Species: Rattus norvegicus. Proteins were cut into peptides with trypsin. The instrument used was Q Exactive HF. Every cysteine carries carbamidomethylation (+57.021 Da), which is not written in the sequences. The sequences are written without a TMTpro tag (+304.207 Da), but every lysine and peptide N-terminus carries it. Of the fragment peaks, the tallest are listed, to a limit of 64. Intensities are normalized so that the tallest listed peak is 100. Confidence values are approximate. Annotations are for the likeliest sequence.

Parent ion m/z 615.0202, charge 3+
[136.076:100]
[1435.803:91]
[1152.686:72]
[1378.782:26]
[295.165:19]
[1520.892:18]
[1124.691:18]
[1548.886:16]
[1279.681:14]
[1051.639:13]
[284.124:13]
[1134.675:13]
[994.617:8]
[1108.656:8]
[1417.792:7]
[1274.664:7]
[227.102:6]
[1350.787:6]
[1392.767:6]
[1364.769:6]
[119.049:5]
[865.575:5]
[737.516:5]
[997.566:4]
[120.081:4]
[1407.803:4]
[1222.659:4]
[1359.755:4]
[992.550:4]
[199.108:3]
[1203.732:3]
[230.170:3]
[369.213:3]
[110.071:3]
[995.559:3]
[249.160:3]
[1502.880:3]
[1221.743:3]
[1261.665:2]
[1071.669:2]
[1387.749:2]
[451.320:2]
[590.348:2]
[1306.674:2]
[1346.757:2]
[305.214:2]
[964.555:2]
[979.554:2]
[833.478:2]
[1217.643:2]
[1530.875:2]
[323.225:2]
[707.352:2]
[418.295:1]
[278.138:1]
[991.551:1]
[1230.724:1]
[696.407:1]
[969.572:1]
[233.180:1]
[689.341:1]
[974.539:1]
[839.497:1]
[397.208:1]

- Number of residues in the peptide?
  11 residues.

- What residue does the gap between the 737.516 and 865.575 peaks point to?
  With a residue mass of 128.059, glutamine (Q) matches the gap of 128.059.

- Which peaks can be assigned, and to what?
  136.076  Y immonium
199.108  int. TP
227.102  int. PE
284.124  int. PEG
295.165  y2
305.214  intact tag
397.208  int. PEGL
737.516  b1
865.575  b2
994.617  b3
1051.639  b4
1124.691  a5
1134.675  b5-H2O
1152.686  b5
1350.787  a7
1378.782  b7
1407.803  a8
1417.792  b8-H2O
1435.803  b8
1520.892  a9
1530.875  b9-H2O
1548.886  b9

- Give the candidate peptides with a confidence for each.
  KQEGTPEGLYL
Estimated probability: 99%